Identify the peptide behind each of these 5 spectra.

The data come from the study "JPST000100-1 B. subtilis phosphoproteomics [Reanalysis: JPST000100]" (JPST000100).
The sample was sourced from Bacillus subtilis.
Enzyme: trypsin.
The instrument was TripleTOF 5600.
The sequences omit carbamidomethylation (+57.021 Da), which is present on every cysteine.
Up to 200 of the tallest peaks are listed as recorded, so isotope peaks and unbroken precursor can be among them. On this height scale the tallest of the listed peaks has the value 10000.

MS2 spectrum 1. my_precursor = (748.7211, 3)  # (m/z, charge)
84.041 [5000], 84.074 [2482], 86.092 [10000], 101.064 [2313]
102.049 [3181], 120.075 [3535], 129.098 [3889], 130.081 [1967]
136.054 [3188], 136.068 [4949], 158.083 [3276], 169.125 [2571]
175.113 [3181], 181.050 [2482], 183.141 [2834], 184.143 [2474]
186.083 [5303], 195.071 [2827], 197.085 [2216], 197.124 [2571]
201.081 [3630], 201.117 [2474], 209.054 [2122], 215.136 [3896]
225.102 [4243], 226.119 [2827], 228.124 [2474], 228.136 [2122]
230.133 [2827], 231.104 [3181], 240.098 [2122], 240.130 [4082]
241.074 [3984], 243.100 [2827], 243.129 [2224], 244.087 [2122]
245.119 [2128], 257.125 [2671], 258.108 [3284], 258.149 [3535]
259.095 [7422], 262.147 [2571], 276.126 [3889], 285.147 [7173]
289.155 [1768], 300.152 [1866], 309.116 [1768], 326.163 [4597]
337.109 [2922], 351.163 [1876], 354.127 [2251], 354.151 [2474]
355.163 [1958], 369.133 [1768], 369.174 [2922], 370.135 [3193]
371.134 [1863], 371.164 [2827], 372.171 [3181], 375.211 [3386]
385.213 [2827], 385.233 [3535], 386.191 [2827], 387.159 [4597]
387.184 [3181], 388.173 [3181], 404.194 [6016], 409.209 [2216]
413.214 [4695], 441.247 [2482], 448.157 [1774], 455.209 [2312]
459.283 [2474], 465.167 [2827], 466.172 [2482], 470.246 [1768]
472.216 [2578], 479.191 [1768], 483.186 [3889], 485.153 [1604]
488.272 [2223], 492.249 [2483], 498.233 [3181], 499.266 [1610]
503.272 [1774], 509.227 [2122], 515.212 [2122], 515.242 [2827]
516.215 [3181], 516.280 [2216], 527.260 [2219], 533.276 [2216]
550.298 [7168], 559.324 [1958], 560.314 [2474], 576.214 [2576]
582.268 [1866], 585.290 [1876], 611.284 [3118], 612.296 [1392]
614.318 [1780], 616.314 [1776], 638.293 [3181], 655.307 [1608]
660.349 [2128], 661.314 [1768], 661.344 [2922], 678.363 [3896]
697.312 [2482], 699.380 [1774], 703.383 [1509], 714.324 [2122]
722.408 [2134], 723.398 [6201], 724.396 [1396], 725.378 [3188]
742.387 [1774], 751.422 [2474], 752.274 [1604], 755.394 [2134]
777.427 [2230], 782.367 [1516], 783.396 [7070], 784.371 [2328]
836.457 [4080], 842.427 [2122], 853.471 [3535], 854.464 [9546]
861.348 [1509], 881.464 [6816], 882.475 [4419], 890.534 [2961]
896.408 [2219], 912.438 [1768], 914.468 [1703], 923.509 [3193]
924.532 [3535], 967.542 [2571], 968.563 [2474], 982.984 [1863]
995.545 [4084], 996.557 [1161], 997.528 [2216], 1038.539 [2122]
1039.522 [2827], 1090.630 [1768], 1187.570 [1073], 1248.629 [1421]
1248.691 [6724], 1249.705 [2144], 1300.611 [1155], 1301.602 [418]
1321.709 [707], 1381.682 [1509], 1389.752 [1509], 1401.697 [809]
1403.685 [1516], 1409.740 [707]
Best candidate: NAVQNQEQLEEAIVQFQQK, 90%
Marked peaks: y4 (550.298); y5 (678.363); y6 (777.427); b4 (413.214); b5 (527.260); b6 (655.307); b7 (784.371); b8 (912.438); y2-NH3 (258.149); y4-NH3 (533.276); y5-NH3 (661.344); b6-NH3 (638.293); a5 (499.266)

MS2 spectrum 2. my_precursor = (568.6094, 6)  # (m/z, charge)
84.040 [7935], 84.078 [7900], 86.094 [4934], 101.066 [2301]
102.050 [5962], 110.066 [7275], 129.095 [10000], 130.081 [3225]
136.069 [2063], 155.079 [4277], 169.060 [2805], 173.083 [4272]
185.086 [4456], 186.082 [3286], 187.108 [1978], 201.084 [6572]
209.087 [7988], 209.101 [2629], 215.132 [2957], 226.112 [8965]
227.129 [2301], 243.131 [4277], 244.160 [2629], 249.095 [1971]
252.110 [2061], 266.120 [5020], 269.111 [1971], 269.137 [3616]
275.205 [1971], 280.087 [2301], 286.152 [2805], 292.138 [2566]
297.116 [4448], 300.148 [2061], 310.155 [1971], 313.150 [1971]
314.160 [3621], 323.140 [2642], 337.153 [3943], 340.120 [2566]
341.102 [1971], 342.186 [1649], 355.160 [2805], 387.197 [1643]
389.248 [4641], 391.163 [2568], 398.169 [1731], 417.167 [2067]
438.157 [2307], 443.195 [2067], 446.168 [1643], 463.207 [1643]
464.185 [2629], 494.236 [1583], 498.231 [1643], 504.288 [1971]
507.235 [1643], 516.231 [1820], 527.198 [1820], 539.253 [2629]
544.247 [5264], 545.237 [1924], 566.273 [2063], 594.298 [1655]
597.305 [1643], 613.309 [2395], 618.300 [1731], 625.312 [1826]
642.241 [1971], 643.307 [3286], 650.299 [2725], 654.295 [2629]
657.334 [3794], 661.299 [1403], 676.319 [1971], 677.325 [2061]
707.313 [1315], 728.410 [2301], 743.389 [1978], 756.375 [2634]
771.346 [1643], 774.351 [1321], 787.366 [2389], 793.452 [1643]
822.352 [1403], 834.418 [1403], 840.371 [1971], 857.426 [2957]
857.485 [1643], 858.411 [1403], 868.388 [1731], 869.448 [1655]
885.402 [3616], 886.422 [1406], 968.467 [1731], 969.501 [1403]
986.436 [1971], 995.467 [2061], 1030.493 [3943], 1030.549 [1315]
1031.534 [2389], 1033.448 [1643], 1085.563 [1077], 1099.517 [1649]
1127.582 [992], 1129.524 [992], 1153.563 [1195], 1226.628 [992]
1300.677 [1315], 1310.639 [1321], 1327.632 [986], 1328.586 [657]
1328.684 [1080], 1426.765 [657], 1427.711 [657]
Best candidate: AEIENNLEREEVVQGQTTAHQPQEGDDNKK, 90%
Marked peaks: y2 (275.205); y3 (389.248); y5 2+ (310.155); y6 (676.319); y6 3+ (226.112); y9 (1030.493); y15 3+ (566.273); b2 (201.084); b26 3+ (968.467); y7-H2O (787.366); y9-NH3 2+ (507.235); y15-NH3 2+ (840.371); y16-H2O 2+ (868.388); b5-H2O (539.253); L/I immonium (86.094)

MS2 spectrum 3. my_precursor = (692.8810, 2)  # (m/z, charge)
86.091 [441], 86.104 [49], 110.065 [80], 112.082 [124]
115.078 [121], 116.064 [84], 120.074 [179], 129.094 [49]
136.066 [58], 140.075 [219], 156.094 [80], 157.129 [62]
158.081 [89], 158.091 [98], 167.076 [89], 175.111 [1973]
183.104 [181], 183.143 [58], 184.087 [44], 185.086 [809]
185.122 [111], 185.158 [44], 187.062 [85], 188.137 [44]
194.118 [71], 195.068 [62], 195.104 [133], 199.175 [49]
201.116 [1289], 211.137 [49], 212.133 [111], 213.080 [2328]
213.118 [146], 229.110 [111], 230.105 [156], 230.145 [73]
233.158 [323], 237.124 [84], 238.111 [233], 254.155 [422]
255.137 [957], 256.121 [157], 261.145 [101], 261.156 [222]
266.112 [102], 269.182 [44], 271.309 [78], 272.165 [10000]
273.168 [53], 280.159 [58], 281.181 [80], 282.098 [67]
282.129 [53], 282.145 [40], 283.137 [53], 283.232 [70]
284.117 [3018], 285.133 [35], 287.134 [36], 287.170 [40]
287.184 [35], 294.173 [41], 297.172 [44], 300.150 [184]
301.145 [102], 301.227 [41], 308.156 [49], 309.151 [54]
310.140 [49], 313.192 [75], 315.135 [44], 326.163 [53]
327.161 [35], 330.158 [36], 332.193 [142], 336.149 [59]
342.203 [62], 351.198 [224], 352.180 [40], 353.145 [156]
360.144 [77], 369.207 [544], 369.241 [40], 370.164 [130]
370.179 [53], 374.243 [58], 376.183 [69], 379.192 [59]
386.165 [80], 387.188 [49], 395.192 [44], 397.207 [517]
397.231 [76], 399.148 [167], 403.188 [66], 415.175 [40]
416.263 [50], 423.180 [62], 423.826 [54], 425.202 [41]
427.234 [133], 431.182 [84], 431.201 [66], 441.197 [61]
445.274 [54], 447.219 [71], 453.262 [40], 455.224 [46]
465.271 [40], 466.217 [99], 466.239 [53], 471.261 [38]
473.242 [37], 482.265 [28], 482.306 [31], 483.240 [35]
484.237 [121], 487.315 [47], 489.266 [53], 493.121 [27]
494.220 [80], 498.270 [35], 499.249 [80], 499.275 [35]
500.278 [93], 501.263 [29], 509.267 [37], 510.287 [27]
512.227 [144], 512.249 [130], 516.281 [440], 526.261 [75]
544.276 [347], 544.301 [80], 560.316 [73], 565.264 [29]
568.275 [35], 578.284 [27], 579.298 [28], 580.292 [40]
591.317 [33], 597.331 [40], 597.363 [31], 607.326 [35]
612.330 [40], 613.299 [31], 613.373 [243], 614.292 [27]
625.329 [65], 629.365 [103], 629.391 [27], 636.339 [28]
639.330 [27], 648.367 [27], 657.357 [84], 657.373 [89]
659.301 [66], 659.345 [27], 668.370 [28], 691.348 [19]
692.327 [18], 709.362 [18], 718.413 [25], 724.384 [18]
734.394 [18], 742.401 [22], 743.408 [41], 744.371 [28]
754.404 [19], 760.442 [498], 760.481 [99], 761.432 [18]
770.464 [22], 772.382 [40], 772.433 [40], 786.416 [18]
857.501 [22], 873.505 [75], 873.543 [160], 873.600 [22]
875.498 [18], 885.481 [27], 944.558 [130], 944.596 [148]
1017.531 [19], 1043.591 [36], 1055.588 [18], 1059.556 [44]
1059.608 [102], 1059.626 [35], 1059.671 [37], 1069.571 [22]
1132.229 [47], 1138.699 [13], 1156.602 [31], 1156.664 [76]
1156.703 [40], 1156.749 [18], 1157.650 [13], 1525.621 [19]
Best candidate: DLPDALFIIDPR, 90%
Marked peaks: y4 (500.278); y5 (613.373); y6 (760.442); y7 (873.505); y8 (944.558); b4 (441.197); b5 (512.227); b6 (625.329); b7 (772.382); b8 (885.481); y1-NH3 (158.091); y3-NH3 (370.179); y4-H2O (482.265); y6-NH3 (743.408); b3-H2O (308.156); b4-H2O (423.180); b5-H2O (494.220); a5 (484.237)

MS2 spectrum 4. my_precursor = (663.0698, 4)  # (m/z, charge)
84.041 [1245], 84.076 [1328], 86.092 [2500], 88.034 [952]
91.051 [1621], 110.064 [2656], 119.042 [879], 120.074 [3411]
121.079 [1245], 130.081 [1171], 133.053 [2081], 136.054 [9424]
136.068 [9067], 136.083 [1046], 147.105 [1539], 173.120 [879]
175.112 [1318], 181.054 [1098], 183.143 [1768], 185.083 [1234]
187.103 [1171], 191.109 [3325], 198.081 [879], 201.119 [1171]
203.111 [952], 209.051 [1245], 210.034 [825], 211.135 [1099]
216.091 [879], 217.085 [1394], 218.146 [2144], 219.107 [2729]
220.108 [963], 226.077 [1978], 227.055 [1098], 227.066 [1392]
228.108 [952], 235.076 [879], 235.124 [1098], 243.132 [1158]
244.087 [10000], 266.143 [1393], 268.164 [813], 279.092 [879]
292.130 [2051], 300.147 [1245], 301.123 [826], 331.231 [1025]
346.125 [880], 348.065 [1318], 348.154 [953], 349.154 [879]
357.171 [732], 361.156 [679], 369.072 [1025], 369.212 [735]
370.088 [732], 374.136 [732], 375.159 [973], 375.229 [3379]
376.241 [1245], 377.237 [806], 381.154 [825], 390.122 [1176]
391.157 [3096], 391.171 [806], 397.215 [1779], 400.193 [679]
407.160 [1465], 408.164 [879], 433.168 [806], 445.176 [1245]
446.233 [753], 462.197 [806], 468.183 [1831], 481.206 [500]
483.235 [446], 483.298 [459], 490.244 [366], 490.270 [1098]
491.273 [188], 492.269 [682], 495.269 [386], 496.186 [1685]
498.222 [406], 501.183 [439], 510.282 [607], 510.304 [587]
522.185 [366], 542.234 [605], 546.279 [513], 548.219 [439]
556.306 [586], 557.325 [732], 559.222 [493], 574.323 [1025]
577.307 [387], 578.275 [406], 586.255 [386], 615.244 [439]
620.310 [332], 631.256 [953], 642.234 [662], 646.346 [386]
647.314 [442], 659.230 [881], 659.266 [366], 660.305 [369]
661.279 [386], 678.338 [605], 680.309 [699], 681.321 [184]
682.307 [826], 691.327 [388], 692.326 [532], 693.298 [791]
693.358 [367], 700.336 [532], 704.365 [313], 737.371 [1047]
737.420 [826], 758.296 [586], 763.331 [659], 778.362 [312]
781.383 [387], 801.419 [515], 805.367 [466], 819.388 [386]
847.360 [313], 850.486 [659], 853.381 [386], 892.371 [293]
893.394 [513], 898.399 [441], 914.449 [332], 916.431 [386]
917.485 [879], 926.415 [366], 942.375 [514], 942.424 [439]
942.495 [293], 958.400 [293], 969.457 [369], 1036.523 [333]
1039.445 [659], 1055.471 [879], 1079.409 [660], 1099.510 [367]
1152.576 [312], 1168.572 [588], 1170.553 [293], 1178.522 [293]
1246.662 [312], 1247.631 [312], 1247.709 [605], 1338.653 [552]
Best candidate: DQFAPSVYDENHPIGEIYQDIAK, 90%
Marked peaks: y2 (218.146); y3 (331.231); y5 (574.323); y6 (737.371); y9 (1036.523); y11 (1246.662); b2 (244.087); b3 (391.157); b4 (462.197); y2-NH3 (201.119); y5-H2O (556.306); b2-H2O (226.077); b2-NH3 (227.066); b3-NH3 (374.136); b4-NH3 (445.176); b5-NH3 (542.234); b12-H2O 2+ (693.298)

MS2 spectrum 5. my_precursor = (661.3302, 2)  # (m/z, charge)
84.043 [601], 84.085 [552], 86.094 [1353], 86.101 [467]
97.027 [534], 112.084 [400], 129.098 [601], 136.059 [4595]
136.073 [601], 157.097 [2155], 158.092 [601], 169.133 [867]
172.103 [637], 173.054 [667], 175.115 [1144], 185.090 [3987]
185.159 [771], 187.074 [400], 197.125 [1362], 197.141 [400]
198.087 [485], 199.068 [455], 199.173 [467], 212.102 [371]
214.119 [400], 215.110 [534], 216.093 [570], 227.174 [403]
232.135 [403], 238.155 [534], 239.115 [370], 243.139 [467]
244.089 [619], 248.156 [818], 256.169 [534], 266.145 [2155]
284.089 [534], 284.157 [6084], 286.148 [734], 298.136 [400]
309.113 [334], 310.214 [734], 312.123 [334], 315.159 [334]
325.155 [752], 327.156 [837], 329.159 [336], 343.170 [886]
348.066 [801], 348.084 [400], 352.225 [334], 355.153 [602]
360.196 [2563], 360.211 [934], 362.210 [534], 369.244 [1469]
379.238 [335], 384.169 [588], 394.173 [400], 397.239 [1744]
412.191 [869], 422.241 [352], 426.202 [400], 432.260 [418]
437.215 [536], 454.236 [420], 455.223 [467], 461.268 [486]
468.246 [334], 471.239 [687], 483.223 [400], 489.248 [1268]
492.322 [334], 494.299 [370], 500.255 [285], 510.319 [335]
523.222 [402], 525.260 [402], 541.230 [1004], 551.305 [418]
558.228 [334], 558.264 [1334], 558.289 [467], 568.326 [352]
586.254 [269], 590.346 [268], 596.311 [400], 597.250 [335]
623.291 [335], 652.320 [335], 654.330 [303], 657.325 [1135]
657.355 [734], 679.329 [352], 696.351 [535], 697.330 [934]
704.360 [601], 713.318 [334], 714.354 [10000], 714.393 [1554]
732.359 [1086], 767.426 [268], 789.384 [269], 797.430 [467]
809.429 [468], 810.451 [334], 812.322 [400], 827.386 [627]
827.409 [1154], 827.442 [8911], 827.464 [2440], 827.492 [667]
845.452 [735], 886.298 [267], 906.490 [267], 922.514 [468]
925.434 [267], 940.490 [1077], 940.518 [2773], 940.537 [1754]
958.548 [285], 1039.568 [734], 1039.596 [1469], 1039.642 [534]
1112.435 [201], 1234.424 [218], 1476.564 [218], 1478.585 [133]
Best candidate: SPVILGVS[+79.9663]EGAGR, 99%
Marked peaks: y1 (175.115); y2 (232.135); y4 (360.196); y8 (812.322); b2 (185.090); b3 (284.157); b4 (397.239); b5 (510.319); y1-NH3 (158.092); y2-NH3 (215.110); y3-NH3 (286.148); y4-NH3 (343.170); y6-H3PO4 (558.264); y7-H3PO4 (657.325); y8-H3PO4 (714.354); y10-H3PO4 (940.518); y11-H3PO4 (1039.568); b3-H2O (266.145); a2 (157.097); a4 (369.244); parent-H2O 2+ (652.320); int(PV-CO) (169.133); int(PV) (197.125); int(IL) (227.174); E-H2O immonium (84.043); L/I immonium (86.094); R-NH3 immonium (112.084)